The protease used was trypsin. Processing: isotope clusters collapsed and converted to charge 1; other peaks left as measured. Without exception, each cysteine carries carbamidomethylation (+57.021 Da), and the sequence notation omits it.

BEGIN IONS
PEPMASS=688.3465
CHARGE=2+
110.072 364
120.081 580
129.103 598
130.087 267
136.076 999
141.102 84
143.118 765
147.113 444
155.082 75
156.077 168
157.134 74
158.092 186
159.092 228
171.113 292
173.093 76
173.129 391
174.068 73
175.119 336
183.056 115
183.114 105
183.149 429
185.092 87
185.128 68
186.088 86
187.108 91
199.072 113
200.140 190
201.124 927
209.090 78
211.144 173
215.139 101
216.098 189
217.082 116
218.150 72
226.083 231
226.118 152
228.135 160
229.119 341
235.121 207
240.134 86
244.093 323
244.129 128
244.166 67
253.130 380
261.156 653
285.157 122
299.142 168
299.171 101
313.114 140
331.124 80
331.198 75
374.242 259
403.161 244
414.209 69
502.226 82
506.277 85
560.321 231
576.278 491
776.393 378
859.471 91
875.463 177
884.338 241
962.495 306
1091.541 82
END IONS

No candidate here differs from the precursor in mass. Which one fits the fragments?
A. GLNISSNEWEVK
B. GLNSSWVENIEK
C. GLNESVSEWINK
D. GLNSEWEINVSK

Option C. b and y ions with a match: 4 for A, 4 for B, 10 for C and 5 for D.

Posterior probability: 0.99
Peak assignments: 129.103: y1-H2O; 130.087: y1-NH3; 143.118: a2; 147.113: y1; 159.092: Imm-W; 171.113: b2; 244.129: y2-NH3; 261.156: y2; 285.157: b3; 313.114: int(NES-H2O); 331.124: int(NES); 374.242: y3; 403.161: int(SEW); 560.321: y4; 776.393: y6; 875.463: y7; 962.495: y8; 1091.541: y9